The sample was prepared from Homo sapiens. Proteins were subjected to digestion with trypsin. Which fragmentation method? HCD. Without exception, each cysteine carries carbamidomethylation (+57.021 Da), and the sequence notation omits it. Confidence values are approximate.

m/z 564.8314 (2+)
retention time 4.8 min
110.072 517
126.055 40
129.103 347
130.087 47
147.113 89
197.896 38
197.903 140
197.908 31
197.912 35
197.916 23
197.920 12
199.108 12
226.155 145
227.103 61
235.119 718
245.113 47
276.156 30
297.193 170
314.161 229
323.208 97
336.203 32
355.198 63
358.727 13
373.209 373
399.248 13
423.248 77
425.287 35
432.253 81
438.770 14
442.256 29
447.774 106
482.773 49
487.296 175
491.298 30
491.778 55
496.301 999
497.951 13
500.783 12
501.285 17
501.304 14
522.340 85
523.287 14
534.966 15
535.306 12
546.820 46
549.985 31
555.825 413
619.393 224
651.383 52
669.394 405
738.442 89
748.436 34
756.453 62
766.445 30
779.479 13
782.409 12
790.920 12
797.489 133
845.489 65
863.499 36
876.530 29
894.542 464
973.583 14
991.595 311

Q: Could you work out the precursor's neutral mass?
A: 1127.648 Da, where the mass equals 2 times (m/z − 1.00728).

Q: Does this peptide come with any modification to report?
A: No modification to report.

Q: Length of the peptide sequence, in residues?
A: Peptide length = 10 residues.

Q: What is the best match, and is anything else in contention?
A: HPPKPAKPEK [high]

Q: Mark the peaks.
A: 110.07: imm H, 129.10: y1-H2O, 130.09: y1-NH3, 147.11: y1, 199.11: PE-CO internal, 226.16: PK internal, 227.10: PE internal, 235.12: b2, 276.16: y2, 297.19: KPA internal, 314.16: b3-H2O, 323.21: PPK internal, 355.20: y3-H2O, 373.21: y3, 399.25: y7²⁺, 425.29: KPAK internal, 438.77: y8-H2O²⁺, 442.26: b4-H2O, 447.77: y8²⁺, 482.77: b9-H2O²⁺, 487.30: y9-H2O²⁺, 491.30: PPKPA internal, 491.78: b9²⁺, 496.30: y9²⁺, 501.30: y4, 522.34: PKPAK internal, 523.29: PAKPE internal, 555.83: precursor-H2O²⁺, 619.39: PPKPAK internal, 651.38: y6-H2O, 669.39: y6, 738.44: b7-H2O, 756.45: b7, 779.48: y7-H2O, 797.49: y7, 876.53: y8-H2O, 894.54: y8, 973.58: y9-H2O, 991.60: y9

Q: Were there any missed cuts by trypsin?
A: Zero missed sites.

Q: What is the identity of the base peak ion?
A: The ion at m/z 496.301 is y9²⁺, corresponding to the last 9 residues (PPKPAKPEK), charge 2+.

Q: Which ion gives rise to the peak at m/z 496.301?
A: m/z: 496.301 | Ion: y9²⁺ | Description: the last 9 residues (PPKPAKPEK), charge 2+

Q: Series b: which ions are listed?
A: b2, b7 and b9.